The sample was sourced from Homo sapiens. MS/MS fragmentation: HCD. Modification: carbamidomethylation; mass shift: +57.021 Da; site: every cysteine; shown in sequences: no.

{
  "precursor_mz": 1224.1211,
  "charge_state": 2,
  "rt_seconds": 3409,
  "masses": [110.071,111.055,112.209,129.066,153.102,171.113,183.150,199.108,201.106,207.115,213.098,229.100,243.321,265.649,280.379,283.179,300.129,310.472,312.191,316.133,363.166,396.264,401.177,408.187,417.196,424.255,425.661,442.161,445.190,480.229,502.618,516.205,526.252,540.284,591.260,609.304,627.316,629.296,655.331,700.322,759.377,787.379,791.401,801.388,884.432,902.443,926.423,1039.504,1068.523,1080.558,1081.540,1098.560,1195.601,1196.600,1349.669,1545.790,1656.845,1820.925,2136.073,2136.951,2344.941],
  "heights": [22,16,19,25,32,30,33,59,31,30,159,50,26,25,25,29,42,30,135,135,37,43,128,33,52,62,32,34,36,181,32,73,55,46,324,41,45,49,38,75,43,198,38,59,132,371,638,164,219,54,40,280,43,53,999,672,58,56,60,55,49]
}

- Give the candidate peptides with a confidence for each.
  - TPIPMSFQPVPGGVLPEALDTSHG [very high]

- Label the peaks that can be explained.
  213.098 y2, 300.129 y3, 401.177 y4, 516.205 y5, 700.322 y7, 926.423 y9, 1039.504 y10, 1349.669 y14, 1545.790 y16, 1820.925 y18, 1068.523 y21 2+, 199.108 b2, 312.191 b3, 540.284 b5, 627.316 b6, 902.443 b8, 1098.560 b10, 609.304 b6-H2O, 884.432 b8-H2O, 1080.558 b10-H2O, 1081.540 b10-NH3, 171.113 a2, 201.106 internal PM-CO, 229.100 internal PM, 316.133 internal PMS, 363.166 internal SFQ, 417.196 internal LDTS, 424.255 internal PGGVL, 526.252 internal PEALD, 591.260 internal PMSFQ, 110.071 imm H